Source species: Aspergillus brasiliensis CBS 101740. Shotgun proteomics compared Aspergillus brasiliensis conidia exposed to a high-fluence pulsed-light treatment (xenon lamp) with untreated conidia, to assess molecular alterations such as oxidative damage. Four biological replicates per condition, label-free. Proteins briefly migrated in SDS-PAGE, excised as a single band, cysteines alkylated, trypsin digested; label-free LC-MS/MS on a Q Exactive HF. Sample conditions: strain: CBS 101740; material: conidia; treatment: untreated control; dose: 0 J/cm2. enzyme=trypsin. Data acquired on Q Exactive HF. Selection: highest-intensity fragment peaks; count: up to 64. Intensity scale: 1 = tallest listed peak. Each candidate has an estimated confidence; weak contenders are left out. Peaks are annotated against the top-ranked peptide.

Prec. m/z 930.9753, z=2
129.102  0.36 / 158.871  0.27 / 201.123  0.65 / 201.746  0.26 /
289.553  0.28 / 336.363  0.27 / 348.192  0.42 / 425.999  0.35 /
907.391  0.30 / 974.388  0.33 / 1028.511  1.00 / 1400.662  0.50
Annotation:
1028.51  y9
1400.66  y13
201.12  b2 +SI
348.19  b3 +F
129.10  y1-H2O
Best candidate: SIFLGTVDPHSDFANLK
Est. probability: 90%
Modified residues: none
Elemental formula: C85H129N21O26
Calculated mass: 1859.9418 Da
Explained intensity: 59%
Bond coverage: 4 of 16
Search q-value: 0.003
Source protein: Alanine--tRNA ligase (ALA1, A0A1L9UII1)
Protein positions: 115-131
Organism: Aspergillus brasiliensis
Precursor neutral mass: 1859.936 Da